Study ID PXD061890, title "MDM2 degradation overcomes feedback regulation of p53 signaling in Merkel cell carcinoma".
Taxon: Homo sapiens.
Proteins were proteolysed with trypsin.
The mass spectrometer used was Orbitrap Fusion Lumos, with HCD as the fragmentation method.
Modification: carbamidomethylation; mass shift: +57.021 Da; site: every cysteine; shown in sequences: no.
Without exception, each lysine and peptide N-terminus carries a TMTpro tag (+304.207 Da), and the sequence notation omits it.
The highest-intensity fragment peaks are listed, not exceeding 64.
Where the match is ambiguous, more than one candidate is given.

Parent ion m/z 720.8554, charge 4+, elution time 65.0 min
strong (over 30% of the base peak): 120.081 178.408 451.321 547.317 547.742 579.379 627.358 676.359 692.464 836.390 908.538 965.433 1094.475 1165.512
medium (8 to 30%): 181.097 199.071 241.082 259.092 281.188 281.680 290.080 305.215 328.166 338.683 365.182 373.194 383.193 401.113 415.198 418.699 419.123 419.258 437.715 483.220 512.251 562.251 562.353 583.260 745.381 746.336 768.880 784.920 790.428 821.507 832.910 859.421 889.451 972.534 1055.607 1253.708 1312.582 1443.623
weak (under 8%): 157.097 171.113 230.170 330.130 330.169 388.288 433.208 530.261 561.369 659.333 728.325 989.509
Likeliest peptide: NQECEEAFMPSPTFSELQK
Assignment confidence: 99%
Mods: only the fixed ones; Formula: C113[13C]14H196N26[15N]4O41S2; Calculated monoisotopic mass: 2879.3967 Da; Precursor error: -1.5 ppm; Backbone bonds with an ion: 16 of 18; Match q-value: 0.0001; Organism: Homo sapiens; Measured neutral mass: 2879.392 Da; Stretches of unproven order: P10-S11, P12-T13
Annotated peaks: imm F = 120.08, int(EE-H2O) = 241.08, int(EE) = 259.09, y_2-NH3 2+ = 281.68, int(EC) = 290.08, tag ion = 305.22, int(EEA) = 330.13, int(SEL) = 330.17, int(PSPT) = 383.19, int(ECE-H2O) = 401.11, int(ECE) = 419.12, b_1 = 419.26, int(SPTF) = 433.21, y_1 = 451.32, int(PSPTF) = 530.26, b_2 = 547.32, y_2-H2O = 561.37, int(PTFSE) = 562.25, y_2-NH3 = 562.35, y_2 = 579.38, y_8 2+ = 627.36, b_3-NH3 = 659.33, b_3 = 676.36, y_3 = 692.46, y_11 2+ = 784.92, y_4 = 821.51, b_4 = 836.39, y_5 = 908.54, b_5 = 965.43, y_6 = 1055.61, b_6 = 1094.48, b_7 = 1165.51, y_8 = 1253.71, b_8 = 1312.58, b_9 = 1443.62